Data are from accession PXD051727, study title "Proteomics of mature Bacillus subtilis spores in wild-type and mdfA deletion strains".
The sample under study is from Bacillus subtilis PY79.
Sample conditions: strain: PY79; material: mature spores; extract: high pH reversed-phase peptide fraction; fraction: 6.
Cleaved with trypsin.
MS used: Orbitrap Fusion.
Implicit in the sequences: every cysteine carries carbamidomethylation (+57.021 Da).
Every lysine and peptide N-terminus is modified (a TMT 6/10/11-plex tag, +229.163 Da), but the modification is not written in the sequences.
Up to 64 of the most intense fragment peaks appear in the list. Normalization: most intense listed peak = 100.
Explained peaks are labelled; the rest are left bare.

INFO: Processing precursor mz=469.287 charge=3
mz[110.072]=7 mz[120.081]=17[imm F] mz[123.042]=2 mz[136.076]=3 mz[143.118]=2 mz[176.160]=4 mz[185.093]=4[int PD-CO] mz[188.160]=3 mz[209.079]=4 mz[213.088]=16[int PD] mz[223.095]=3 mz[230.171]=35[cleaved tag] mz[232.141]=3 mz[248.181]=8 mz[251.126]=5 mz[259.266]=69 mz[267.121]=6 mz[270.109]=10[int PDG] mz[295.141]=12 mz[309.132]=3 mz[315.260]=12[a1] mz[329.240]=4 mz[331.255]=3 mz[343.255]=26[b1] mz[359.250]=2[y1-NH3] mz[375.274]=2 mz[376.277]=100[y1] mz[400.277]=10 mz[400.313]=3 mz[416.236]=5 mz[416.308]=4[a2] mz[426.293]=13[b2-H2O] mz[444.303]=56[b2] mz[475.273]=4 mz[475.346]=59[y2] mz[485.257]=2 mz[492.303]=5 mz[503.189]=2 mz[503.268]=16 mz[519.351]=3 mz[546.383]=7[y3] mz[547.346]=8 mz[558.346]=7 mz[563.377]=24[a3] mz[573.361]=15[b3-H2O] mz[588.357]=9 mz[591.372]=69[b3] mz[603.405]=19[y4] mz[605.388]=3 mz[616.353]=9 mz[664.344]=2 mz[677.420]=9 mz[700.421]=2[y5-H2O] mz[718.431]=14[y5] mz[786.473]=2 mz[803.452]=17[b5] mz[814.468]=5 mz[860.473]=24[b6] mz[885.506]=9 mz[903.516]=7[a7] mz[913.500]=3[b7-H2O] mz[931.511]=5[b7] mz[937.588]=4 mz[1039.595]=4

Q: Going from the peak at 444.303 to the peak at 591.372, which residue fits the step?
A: Delta = 147.069; match: phenylalanine (F) (residue mass 147.068).

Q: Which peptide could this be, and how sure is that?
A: ITFPDGAVK
Probability: 99%
Next best: none

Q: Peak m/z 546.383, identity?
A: The peak at m/z 546.383 is y3: the last 3 residues (AVK), charge 1+.

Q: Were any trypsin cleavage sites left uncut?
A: No site was missed.

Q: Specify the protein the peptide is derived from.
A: Threonine--tRNA ligase 1 (thrS, P18255), residues 7 to 15.

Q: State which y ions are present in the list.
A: y1, y2, y3, y4 and y5.